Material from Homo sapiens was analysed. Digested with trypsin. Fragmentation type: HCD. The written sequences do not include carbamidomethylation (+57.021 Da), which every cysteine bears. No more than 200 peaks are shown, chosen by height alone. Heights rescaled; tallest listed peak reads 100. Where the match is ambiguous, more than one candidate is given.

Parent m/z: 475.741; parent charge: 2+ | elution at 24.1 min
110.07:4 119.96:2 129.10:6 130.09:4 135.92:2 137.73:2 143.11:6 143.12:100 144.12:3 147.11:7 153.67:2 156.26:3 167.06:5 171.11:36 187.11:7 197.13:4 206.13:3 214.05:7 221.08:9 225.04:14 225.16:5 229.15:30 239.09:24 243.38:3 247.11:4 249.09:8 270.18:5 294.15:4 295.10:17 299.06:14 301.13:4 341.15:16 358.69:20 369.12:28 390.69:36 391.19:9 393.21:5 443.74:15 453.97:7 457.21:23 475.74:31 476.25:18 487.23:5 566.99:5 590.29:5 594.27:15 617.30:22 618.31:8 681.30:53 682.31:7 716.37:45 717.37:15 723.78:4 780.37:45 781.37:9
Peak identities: H immonium 110.07, y1-H2O 129.10, y1-NH3 130.09, a2 143.12, a2 13C 144.12, y1 147.11, b2 171.11, internal-VS 187.11, b3 270.18, y2 294.15, internal-HY 301.13, y5(2+) 341.15, y6-CH4SO(2+) 358.69, y6(2+) 390.69, y6(2+) 13C 391.19, y3-CH4SO 393.21, p-CH4SO(2+) 443.74, y3 457.21, p(2+) 475.74, internal-VSHY 487.23, y4 594.27, y5-CH4SO 617.30, y5-CH4SO 13C 618.31, y5 681.30, y5 13C 682.31, y6-CH4SO 716.37, y6-CH4SO 13C 717.37, y6 780.37, y6 13C 781.37
Sequences that fit:
  GIVSHYM(ox)K (0.99)
Formula: C42H67N11O12S
Theoretical neutral mass: 949.4691 Da
Share of listed intensity explained: 71%
Protein: Zinc finger protein 462 (ZNF462, Q96JM2)
Protein's organism: Homo sapiens
Observed mass: 949.467 Da